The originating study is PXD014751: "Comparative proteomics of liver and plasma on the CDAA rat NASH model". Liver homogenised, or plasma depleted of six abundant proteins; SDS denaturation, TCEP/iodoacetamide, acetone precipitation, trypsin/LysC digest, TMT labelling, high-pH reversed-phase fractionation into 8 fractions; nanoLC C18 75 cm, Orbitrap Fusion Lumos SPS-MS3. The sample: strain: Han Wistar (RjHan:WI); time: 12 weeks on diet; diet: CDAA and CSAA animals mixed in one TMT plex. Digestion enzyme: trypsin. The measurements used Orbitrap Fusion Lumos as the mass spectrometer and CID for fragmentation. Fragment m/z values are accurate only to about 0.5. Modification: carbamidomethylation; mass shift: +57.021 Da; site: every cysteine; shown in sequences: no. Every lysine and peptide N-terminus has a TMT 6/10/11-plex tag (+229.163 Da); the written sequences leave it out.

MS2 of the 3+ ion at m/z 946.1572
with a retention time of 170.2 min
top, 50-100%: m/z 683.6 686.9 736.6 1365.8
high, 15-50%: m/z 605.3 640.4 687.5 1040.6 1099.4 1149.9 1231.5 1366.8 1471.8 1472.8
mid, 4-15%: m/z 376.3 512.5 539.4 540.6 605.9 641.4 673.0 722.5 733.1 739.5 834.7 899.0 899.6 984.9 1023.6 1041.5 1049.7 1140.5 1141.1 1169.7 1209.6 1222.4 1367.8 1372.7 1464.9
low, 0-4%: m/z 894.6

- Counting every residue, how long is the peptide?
  21 residues long.

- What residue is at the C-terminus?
  K = lysine.

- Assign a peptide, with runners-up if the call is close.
  LHISDVEGEYVPVEGDEVTYK (high)

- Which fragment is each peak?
  376.3 [y1] | 539.4 [y2] | 640.4 [y3] | 739.5 [y4] | 1040.6 [y7] | 1169.7 [y8] | 1365.8 [y10] | 683.6 [y10 2+] | 1464.9 [y11] | 733.1 [y11 2+] | 894.6 [b6] | 512.5 [b7 2+] | 1209.6 [b9] | 605.3 [b9 2+] | 1372.7 [b10] | 686.9 [b10 2+] | 1471.8 [b11] | 736.6 [b11 2+] | 834.7 [b13 2+] | 984.9 [b16 2+] | 1049.7 [b17 2+] | 1099.4 [b18 2+] | 1149.9 [b19 2+] | 1231.5 [b20 2+] | 722.5 [y4-NH3] | 1140.5 [b19-H2O 2+] | 1222.4 [b20-H2O 2+] | 540.6 [y2 13C] | 641.4 [y3 13C] | 1041.5 [y7 13C] | 1366.8 [y10 13C] | 1472.8 [b11 13C]

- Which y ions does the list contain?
  y1, y2, y3, y4, y7, y8, y10 and y11.